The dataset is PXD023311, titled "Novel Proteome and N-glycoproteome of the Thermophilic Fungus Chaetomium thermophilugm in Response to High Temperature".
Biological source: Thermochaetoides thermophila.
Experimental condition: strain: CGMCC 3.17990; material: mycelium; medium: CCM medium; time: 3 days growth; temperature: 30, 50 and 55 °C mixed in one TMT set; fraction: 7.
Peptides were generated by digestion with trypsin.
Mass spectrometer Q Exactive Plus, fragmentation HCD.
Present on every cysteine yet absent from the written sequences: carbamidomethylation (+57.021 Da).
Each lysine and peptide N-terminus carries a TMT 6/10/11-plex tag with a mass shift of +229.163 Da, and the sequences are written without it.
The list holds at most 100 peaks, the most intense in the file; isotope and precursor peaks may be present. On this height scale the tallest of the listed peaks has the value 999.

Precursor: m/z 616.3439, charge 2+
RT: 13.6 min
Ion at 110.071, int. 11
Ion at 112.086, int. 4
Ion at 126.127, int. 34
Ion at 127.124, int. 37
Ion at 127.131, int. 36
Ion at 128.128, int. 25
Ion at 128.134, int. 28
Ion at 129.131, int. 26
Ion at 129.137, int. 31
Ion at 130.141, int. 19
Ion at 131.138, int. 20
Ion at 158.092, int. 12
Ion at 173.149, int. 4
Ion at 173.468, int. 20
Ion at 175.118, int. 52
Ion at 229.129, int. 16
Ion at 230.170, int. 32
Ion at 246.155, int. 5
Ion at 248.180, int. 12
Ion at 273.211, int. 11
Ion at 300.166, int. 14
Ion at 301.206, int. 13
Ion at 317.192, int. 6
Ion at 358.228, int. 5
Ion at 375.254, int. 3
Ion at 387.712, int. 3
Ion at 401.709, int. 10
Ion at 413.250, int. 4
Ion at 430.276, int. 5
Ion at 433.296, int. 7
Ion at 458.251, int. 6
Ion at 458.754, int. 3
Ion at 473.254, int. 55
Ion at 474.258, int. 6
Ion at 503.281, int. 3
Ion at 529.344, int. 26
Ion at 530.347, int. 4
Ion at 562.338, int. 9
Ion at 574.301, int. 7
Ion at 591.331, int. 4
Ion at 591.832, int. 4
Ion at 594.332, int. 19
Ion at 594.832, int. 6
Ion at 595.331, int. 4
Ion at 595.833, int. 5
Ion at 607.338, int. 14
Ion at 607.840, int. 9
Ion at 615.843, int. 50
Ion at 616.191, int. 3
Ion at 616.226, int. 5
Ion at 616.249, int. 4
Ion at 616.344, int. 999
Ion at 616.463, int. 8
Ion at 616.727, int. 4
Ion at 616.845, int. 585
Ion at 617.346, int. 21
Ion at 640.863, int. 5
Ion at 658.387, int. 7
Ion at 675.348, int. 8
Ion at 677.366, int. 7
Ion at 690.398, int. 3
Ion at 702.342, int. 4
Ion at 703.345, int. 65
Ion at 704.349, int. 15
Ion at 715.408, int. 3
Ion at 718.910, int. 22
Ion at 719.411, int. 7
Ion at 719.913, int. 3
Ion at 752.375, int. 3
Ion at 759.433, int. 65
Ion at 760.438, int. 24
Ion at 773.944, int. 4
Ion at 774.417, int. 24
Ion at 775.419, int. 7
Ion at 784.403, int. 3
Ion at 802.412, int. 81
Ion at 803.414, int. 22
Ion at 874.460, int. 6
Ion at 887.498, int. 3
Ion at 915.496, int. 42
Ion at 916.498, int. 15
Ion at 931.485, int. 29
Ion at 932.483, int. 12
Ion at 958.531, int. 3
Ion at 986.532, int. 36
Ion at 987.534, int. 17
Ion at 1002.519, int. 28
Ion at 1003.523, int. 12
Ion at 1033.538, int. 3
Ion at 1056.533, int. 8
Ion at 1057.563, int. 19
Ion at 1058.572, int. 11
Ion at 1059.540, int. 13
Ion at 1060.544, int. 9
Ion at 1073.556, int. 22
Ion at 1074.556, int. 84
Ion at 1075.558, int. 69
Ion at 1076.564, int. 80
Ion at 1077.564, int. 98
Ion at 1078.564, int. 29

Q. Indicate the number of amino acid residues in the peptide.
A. The peptide is 10 residues long.

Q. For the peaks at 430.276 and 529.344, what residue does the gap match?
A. Gap of 99.068 observed, consistent with residue mass 99.068 for valine (V).

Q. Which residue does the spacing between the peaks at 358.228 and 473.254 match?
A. With a residue mass of 115.027, aspartate (D) matches the gap of 115.026.

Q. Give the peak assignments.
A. 175.118 (y1 +R), 246.155 (y2 +A), 317.192 (y3 +A), 430.276 (y4 +L), 529.344 (y5 +V), 658.387 (y6 +E), 759.433 (y7 +T), 874.460 (y8 +D), 931.485 (y9 +G), 301.206 (b1 +A), 358.228 (b2 +G), 473.254 (b3 +D), 574.301 (b4 +T), 703.345 (b5 +E), 802.412 (b6 +V), 915.496 (b7 +L), 986.532 (b8 +A), 1057.563 (b9 +A), 158.092 (y1-NH3), 229.129 (y2-NH3), 300.166 (y3-NH3), 413.250 (y4-NH3), 784.403 (b6-H2O), 273.211 (a1), 675.348 (a5), 774.417 (a6), 887.498 (a7), 607.338 (parent-H2O^2), 616.344 (parent^2), 112.086 (imm(R-NH3)), 230.170 (tag ion), 126.127 (tag reporter), 127.124 (tag reporter), 127.131 (tag reporter), 128.128 (tag reporter), 128.134 (tag reporter), 129.131 (tag reporter), 129.137 (tag reporter), 130.141 (tag reporter), 131.138 (tag reporter), 474.258 (b3 13C), 530.347 (y5 13C), 607.840 (parent-H2O^2 13C), 616.845 (parent^2 13C), 617.346 (parent^2 13C2), 704.349 (b5 13C), 760.438 (y7 13C), 775.419 (a6 13C), 803.414 (b6 13C), 916.498 (b7 13C), 932.483 (y9 13C), 987.534 (b8 13C), 1058.572 (b9 13C)

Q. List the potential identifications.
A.
- AGDTEVLAAR, 99%

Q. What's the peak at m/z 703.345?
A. The ion observed at m/z 703.345 is b5. It represents the first 5 residues (AGDTE), charge 1+.

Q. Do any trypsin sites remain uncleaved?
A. It has none.